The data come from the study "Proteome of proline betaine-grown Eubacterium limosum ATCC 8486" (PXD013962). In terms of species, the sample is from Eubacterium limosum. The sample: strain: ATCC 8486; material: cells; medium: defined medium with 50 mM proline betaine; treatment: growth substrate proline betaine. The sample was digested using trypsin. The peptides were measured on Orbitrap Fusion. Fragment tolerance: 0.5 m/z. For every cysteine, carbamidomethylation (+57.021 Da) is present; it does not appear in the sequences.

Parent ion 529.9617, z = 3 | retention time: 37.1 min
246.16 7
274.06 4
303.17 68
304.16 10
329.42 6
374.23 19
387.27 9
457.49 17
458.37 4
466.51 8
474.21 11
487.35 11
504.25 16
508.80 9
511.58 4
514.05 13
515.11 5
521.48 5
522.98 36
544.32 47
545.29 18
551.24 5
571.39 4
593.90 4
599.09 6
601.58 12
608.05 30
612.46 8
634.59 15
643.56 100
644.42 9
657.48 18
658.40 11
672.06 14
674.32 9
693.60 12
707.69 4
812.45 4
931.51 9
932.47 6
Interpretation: SDALSSIGSLIGIAGAR (confident)
Monoisotopic mass: 1586.8628 Da; Bonds covered: 12 of 16; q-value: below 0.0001; Observed mass: 1586.863 Da
Identified fragments:
246.16 7 ?
274.06 4 b3
303.17 68 y3
304.16 10 ?
329.42 6 y7^2
374.23 19 y4
387.27 9 b4
457.49 17 b10-H2O^2 or y10^2
458.37 4 ?
466.51 8 b10^2
474.21 11 b5
487.35 11 y5
504.25 16 ?
508.80 9 ?
511.58 4 ?
514.05 13 b11-H2O^2 or y11^2
515.11 5 ?
521.48 5 ?
522.98 36 b11^2
544.32 47 y6
545.29 18 y6+i
551.24 5 b12^2
571.39 4 ?
593.90 4 ?
599.09 6 ?
601.58 12 y13^2
608.05 30 b13^2
612.46 8 ?
634.59 15 b14-H2O^2
643.56 100 b14^2
644.42 9 ?
657.48 18 y7
658.40 11 ?
672.06 14 b15^2
674.32 9 b7
693.60 12 y15^2
707.69 4 b16^2
812.45 4 ?
931.51 9 b10
932.47 6 b10+i